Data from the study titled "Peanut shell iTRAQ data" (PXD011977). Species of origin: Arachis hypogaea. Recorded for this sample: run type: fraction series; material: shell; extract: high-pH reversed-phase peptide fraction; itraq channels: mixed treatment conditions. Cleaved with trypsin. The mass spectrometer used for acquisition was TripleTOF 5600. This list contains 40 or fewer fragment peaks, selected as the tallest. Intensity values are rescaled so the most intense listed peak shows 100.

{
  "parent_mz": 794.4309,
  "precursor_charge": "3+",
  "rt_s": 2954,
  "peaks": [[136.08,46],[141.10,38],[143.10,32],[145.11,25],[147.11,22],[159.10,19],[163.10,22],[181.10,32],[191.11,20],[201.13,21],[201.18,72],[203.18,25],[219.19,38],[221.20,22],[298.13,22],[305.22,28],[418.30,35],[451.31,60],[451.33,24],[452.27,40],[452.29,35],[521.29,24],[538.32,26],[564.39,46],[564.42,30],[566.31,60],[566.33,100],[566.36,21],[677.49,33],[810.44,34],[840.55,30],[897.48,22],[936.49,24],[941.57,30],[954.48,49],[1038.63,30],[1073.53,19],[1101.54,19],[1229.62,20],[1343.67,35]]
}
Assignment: (itraq8)-FNPFSGFQNPTYILK(itraq8)
Probability correct: 0.99
Modified residues: an iTRAQ 8-plex tag on the N-terminus and an iTRAQ 8-plex tag on K15 | Molecular formula: C100[13C]14H169N25[15N]2O28 | Theoretical neutral mass: 2380.3041 Da | Backbone bonds with an ion: 9 of 14 | Measured neutral mass: 2380.271 Da | Order taken from the database: P3-F4, G6-Q8, P10-T11
Peaks accounted for: 566.33 = b2 | 451.31 = y1 | 136.08 = Y immonium | 452.29 = b1 | 1343.67 = b9 | 810.44 = b4 | 677.49 = y3 | 840.55 = y4 | 305.22 = whole tag | 538.32 = a2 | 936.49 = b6-18 | 897.48 = b5 | 1229.62 = b8